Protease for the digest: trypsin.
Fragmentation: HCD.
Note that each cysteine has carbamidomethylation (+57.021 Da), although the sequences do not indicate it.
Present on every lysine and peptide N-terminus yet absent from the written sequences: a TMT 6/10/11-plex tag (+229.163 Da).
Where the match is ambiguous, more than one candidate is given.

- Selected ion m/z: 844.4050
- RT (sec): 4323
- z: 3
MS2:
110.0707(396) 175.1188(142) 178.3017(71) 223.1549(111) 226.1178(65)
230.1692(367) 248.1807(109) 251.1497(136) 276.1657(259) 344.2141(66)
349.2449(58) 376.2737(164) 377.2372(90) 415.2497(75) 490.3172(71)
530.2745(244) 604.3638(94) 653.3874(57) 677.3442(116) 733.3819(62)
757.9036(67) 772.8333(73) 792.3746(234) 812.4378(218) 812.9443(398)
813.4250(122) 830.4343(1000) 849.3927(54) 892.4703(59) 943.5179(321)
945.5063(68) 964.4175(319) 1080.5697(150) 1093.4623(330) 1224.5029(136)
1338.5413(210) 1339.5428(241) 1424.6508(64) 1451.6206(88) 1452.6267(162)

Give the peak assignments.
y7 830.4343, imm H 110.0707, cleaved tag 230.1692, b8 1093.4623, y8 943.5179, b7 964.4175, y2 276.1657, b3 530.2745, b10 iso1 1339.5428, b5 792.3746, b10 1338.5413, y9 1080.5697, y1 175.1188, LH internal 251.1497, b9 1224.5029, b4 677.3442, LH-CO internal 223.1549, b11 1451.6206, b2 415.2497, b1 344.2141, PQ internal 226.1178, y6 733.3819, b6 849.3927

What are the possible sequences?
NADFDGDEMNLHLPQSLETR (almost certain, 99%)

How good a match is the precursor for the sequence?
Calc. m/z 844.4060, error -1.2 ppm.